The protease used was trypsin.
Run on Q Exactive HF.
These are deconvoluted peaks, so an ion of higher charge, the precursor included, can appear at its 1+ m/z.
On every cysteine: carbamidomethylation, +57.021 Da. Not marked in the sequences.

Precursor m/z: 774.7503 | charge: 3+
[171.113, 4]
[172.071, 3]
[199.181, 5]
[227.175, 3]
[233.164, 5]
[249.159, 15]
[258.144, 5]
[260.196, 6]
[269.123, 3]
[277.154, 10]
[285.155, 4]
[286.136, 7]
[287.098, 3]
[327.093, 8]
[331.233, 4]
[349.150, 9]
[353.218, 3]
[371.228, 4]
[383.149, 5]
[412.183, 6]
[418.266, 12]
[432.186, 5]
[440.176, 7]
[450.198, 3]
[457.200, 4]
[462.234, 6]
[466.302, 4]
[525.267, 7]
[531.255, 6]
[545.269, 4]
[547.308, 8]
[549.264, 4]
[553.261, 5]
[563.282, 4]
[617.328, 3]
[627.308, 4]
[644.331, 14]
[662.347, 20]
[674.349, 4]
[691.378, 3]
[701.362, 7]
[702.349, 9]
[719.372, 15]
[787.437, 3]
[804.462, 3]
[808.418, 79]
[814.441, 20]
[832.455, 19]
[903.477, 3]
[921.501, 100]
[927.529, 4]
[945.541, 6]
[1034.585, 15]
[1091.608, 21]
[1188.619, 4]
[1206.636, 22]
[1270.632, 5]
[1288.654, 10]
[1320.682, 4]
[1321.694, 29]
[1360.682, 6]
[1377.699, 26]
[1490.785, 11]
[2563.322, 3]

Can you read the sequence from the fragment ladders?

The precursor ion at m/z 774.7503 carries charge 3+, so its neutral mass is 2321.229 Da.

From a start of water plus a proton (19.018), the y ions read from the C-terminal end:
y2 260.196: +241.178 = a gap that fits K + L/I (order open)
y3 331.233: +71.037 = A
y4 418.266: +87.033 = S
y5 547.308: +129.042 = E
y7 808.418: +261.110 = a gap that fits F + N (order open)
y8 921.501: +113.083 = L/I
y9 1034.585: +113.084 = L/I
y10 1091.608: +57.023 = G
y11 1206.636: +115.028 = possibly D
y12 1320.682: +114.046 = N
y13 1377.699: +57.017 = G
y14 1490.785: +113.086 = L/I
Last y -> MH+ (whole peptide): 831.45 = a gap (residues unknown)

We read the b series from the N-terminus, starting from a proton (1.007):
b2 277.154: +276.147 = a gap that fits L/I + Y (order open)
b4 462.234: +185.080 = a gap that fits A + N, or G + Q (order open)
b5 563.282: +101.048 = T
b6 662.347: +99.065 = V
b7 719.372: +57.025 = G
b8 832.455: +113.083 = L/I
b9 945.541: +113.086 = L/I
b 1288.654: +343.113 = a gap (residues unknown)

Putting the steps together: [276.147 Da][185.080 Da]TVGLLGN[115.028 Da]GLL[261.110 Da]ESA[241.178 Da]. This is not a full sequence. Any L could be I.

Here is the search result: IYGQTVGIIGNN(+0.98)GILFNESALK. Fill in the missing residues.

The gap of 276.147 is IY, calculated 276.147.
The gap of 185.080 is GQ, calculated 185.080.
The gap of 115.028 is N(+0.98), calculated 115.027.
The gap of 261.110 is FN, calculated 261.111.
The gap of 241.178 is LK, calculated 241.179.
The peptide's calculated mass is 2321.227 Da.

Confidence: secure, 98%
Fragment matches: y2 (260.196), y3 (331.233), y4 (418.266), y5 (547.308), y7 (808.418), y8 (921.501), y9 (1034.585), y10 (1091.608), y11 (1206.636), y12 (1320.682), y13 (1377.699), y14 (1490.785), b2 (277.154), b4 (462.234), b5 (563.282), b6 (662.347), b7 (719.372), b8 (832.455), b9 (945.541), b13 (1288.654), y11-H2O (1188.619), y13-NH3 (1360.682), b5-H2O (545.269), b7-H2O (701.362), b7-NH3 (702.349), b8-H2O (814.441), b9-H2O (927.529), b13-H2O (1270.632), a2 (249.159), a7 (691.378), a8 (804.462), internal GI (171.113), internal GN (172.071), internal II-CO (199.181), internal II (227.175), internal TVG (258.144), internal IGN (285.155), internal GNN(+0.98) (287.098), internal YGQ (349.150), internal TVGI (371.228), internal YGQT (450.198)